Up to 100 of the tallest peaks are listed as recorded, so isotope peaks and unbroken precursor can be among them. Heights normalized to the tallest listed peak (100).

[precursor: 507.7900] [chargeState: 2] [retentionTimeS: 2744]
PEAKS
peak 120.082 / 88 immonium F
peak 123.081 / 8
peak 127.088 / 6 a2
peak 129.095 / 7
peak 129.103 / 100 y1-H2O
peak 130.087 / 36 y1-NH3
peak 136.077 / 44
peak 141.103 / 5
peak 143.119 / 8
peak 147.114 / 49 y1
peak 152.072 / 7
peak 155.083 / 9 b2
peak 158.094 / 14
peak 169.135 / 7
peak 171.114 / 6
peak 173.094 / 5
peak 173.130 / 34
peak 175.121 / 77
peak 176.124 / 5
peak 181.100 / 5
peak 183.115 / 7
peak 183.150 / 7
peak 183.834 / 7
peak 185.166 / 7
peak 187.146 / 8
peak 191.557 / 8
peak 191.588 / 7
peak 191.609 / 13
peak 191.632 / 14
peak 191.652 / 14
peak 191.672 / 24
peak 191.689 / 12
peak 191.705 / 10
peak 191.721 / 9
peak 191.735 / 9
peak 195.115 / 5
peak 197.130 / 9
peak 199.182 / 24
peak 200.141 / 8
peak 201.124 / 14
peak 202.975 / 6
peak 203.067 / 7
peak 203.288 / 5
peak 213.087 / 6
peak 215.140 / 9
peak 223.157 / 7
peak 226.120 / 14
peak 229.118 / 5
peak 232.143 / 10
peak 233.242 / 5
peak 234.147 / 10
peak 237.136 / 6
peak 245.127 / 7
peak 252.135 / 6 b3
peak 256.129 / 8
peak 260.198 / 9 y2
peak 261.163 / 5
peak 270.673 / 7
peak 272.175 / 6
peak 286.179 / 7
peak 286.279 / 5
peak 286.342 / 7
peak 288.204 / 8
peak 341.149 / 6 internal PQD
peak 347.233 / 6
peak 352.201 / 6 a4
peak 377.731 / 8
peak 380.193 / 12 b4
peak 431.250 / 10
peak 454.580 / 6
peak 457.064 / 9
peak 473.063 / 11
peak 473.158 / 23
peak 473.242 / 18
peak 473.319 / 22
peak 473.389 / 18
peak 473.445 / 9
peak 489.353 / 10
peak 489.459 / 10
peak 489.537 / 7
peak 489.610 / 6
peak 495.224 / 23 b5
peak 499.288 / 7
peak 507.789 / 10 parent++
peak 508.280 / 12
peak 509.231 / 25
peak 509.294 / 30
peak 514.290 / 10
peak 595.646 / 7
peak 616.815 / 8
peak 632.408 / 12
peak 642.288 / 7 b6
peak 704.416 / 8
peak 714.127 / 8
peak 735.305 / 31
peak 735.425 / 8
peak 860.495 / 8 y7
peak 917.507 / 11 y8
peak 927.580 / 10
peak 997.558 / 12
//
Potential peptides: {"PGPQDFLLK": "99%"}
Mods: none | Molecular formula: C48H75N11O13 | Precursor error: +10.7 ppm | Explained intensity: 29% | Backbone bonds with an ion: 8 of 8 | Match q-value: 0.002 | Organism: Homo sapiens | Precursor neutral mass: 1013.565 Da | Residues the ladder does not order: none

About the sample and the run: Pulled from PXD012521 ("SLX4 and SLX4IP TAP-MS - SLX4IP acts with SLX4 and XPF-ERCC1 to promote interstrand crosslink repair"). In terms of species, the sample is from Homo sapiens. Sample conditions: strain: HEK293T; material: cells; treatment: untreated; extract: tandem affinity purification (streptavidin and S-protein beads). The enzyme used for digestion was trypsin. Measured on Q Exactive (HCD).